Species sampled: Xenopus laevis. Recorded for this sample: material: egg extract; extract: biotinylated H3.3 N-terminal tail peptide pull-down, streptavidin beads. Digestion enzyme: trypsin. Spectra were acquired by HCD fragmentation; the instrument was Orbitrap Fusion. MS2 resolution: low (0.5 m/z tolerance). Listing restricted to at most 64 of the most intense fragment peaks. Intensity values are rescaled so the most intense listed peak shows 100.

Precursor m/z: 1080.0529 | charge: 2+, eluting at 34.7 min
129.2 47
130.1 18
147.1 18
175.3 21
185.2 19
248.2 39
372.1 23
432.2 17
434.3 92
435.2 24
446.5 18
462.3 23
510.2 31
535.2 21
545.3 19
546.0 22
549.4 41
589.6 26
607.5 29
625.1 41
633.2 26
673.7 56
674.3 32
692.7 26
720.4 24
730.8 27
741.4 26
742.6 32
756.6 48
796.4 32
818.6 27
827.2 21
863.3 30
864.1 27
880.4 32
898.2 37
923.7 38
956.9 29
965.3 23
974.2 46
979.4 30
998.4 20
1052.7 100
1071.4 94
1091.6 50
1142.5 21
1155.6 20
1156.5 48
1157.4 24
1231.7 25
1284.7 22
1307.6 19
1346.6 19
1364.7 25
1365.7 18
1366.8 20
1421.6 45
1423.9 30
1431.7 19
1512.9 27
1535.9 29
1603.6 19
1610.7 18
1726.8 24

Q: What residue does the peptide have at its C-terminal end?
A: Lysine, K.

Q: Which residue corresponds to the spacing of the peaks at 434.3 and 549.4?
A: Here the gap is 115.1, a match for aspartate (D) with its residue mass of 115.0.

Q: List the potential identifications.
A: LVTSHSLHESSSVFVDSVTK (prob. 99%)

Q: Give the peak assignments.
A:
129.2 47 y1-H2O
130.1 18 unknown
147.1 18 y1
175.3 21 unknown
185.2 19 a2
248.2 39 y2
372.1 23 unknown
432.2 17 unknown
434.3 92 y4
435.2 24 y4 M+1
446.5 18 unknown
462.3 23 unknown
510.2 31 unknown
535.2 21 y10++
545.3 19 unknown
546.0 22 unknown
549.4 41 y5
589.6 26 unknown
607.5 29 b6-H2O
625.1 41 b6
633.2 26 unknown
673.7 56 unknown
674.3 32 unknown
692.7 26 unknown
720.4 24 b7-H2O
730.8 27 unknown
741.4 26 unknown
742.6 32 unknown
756.6 48 b14++
796.4 32 unknown
818.6 27 unknown
827.2 21 unknown
863.3 30 unknown
864.1 27 unknown
880.4 32 y16++
898.2 37 unknown
923.7 38 y17++
956.9 29 unknown
965.3 23 unknown
974.2 46 y18++
979.4 30 unknown
998.4 20 unknown
1052.7 100 unknown
1071.4 94 precursor-H2O++
1091.6 50 b10
1142.5 21 unknown
1155.6 20 y11
1156.5 48 unknown
1157.4 24 unknown
1231.7 25 unknown
1284.7 22 y12
1307.6 19 unknown
1346.6 19 b13-H2O
1364.7 25 b13
1365.7 18 b13 M+1
1366.8 20 unknown
1421.6 45 y13
1423.9 30 unknown
1431.7 19 unknown
1512.9 27 unknown
1535.9 29 unknown
1603.6 19 unknown
1610.7 18 b15
1726.8 24 unknown

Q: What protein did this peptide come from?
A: Filamin-A isoform X1 (LOC108699999, A0A8J1LP05), residues 2518 to 2537 (other genes whose proteins hold it: 1).

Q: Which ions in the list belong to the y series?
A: y1, y2, y4, y5, y10, y11, y12, y13, y16, y17 and y18.